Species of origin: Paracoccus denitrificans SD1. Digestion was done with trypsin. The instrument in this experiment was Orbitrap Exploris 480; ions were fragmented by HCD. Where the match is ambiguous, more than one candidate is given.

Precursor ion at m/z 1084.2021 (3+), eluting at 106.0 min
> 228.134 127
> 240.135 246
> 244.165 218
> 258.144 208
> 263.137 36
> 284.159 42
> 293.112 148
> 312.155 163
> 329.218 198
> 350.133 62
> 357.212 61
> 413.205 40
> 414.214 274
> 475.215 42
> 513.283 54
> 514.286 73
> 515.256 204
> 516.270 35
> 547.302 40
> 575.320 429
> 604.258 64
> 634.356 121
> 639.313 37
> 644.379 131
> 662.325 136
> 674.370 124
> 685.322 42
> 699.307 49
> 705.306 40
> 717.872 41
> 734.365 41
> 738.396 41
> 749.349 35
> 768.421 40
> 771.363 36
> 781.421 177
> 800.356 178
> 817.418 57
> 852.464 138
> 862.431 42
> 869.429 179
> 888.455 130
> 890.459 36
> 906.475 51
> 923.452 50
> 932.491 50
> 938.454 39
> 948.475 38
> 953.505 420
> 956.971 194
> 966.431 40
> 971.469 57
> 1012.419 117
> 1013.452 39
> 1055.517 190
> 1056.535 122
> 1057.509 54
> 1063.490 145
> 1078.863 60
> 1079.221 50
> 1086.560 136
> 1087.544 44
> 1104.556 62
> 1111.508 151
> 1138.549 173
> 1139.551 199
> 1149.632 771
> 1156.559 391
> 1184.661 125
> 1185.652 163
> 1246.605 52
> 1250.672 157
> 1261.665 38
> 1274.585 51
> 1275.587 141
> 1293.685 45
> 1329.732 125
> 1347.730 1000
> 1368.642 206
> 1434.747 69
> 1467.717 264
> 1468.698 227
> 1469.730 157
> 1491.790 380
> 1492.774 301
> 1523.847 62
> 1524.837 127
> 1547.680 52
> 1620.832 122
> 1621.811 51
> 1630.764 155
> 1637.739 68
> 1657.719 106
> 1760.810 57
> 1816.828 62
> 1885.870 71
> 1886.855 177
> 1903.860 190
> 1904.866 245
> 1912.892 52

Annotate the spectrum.
1347.730: y13, 1149.632: y11, 575.320: y11++, 953.505: y9, 1156.559: b10, 1491.790: y15, 1467.717: b13, 240.135: b3-H2O, 1904.866: b17 isotope, 1468.698: b27++, 244.165: y2, 258.144: b3, 1368.642: b12, 1139.551: b10-H2O isotope, 329.218: a4, 1055.517: b9, 1903.860: b17, 869.429: b8, 800.356: internal PFHMWT, 781.421: y7, 1138.549: b10-H2O, 312.155: internal PDV, 1250.672: y12, 1630.764: b14, 293.112: internal YE, 852.464: y8, 1329.732: y13-H2O, 674.370: y13++, 1620.832: y16, 634.356: y6, 1885.870: b17-H2O, 1434.747: y14, 604.258: internal PDVYE, 1816.828: b16, 350.133: internal YEG, 357.212: b4, 699.307: internal PFHMW, 475.215: internal PDVY, 738.396: b7, 734.365: b13++, 717.872: y14++, 413.205: internal TPDV, 263.137: internal VY

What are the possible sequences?
VSAVPFHMWTPDVYEGSPTPVTAFFATAPK
Assignment confidence: high
Other candidates: none in contention